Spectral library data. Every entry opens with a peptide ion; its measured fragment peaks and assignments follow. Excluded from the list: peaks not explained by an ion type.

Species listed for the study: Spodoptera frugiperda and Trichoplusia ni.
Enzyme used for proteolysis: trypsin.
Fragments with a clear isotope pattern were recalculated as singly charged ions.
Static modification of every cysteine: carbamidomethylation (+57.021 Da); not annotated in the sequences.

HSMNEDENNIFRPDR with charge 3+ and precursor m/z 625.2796
[110.071 100] [imm H]
[112.087 3] [imm R-NH3]
[120.081 5] [imm F]
[158.092 3] [y1-NH3]
[175.119 35] [y1]
[185.091 2] [int(PD-CO)]
[197.103 5] [a2]
[207.088 2] [b2-H2O]
[213.087 3] [int(PD)]
[216.098 2] [int(NE-CO)]
[225.098 20] [b2]
[244.092 3] [int(NE)]
[387.198 11] [y3]
[526.273 3] [y4-NH3]
[673.343 8] [y5-NH3]
[751.342 3] [y12-NH3^2]
[860.380 6] [y14-NH3^2]
[1031.536 9] [y8]
[1142.565 5] [y9-H2O]
[1160.580 22] [y9]
[1275.608 7] [y10]
[1404.646 4] [y11]
[1518.689 10] [y12]
[1649.733 22] [y13]
[1736.761 41] [y14]
Certainty: near certain

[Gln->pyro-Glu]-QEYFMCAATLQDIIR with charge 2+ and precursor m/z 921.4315
[120.081 100] [imm F]
[133.043 4] [imm C(cam)]
[136.076 56] [imm Y]
[158.092 2] [y1-NH3]
[175.119 30] [y1]
[204.080 3] [int(CA-CO)]
[229.116 2] [int(DI)]
[232.075 4] [int(CA)]
[241.081 2] [b2]
[242.149 2] [int(LQ)]
[244.093 2] [int(QD)]
[271.176 3] [y2-NH3]
[283.143 12] [int(YF-CO)]
[288.202 13] [y2]
[292.077 4] [int(MC)]
[303.112 5] [int(CAA)]
[311.139 4] [int(YF)]
[357.177 5] [int(LQD)]
[363.114 4] [int(MCA)]
[376.149 12] [a3]
[401.286 23] [y3]
[404.144 52] [b3]
[516.313 13] [y4]
[523.218 24] [a4]
[551.213 58] [b4]
[644.372 20] [y5]
[682.251 10] [b5]
[757.455 20] [y6]
[858.503 34] [y7]
[911.530 3] [y8-H2O]
[929.539 35] [y8]
[1000.576 26] [y9]
[1142.594 2] [y10-H2O]
[1160.607 27] [y10]
Certainty: near certain

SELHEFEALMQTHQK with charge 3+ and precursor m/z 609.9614
[110.072 100] [imm H]
[120.081 49] [imm F]
[129.102 43] [y1-H2O]
[130.086 30] [y1-NH3]
[147.113 34] [y1]
[189.087 19] [a2]
[215.139 24] [int(EL-CO)]
[217.082 24] [b2]
[239.114 19] [int(TH)]
[243.134 22] [int(EL)]
[251.150 20] [int(LH)]
[257.161 21] [y2-H2O]
[258.145 41] [y2-NH3]
[266.125 13] [int(HQ)]
[267.108 16] [int(HE)]
[275.172 27] [y2]
[367.172 16] [int(QTH)]
[380.193 11] [int(ELH)]
[412.231 24] [y3]
[439.231 9] [a4]
[467.225 18] [b4]
[513.282 23] [y4]
[568.271 8] [a5]
[596.267 33] [b5]
[623.328 10] [y5-H2O]
[624.311 26] [y5-NH3]
[641.338 20] [y5]
[715.345 10] [a6]
[743.333 21] [b6]
[755.351 7] [y6-NH3]
[772.376 41] [y6]
[872.378 37] [b7]
[885.465 10] [y7]
[925.404 7] [b8-H2O]
[943.414 51] [b8]
[1056.500 11] [b9]
Certainty: near certain